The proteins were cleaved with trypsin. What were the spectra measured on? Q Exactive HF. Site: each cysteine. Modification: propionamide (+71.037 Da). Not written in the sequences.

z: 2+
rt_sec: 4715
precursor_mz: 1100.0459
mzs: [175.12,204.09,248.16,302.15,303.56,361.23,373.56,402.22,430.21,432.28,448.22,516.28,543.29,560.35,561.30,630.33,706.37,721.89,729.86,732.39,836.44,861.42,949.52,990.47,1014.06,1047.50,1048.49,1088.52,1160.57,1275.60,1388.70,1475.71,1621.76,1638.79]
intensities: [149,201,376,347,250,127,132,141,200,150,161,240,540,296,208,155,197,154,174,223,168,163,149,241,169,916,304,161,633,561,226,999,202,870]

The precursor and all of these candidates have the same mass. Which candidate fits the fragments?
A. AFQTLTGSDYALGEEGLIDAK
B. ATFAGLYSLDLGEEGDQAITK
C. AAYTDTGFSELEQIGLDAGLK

B, namely ATFAGLYSLDLGEEGDQAITK. How many b and y ions match? 3 for A, 14 for B and 0 for C.

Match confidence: 99%
Ions assigned:
1475.71: y14
1047.50: y10
1638.79: y15
1160.57: y11
1275.60: y12
543.29: b6-H2O
248.16: y2
302.15: b3-H2O
560.35: y5
990.47: y9
1388.70: y13
732.39: y7
561.30: b6
430.21: b5-H2O
861.42: y8
448.22: b5
432.28: y4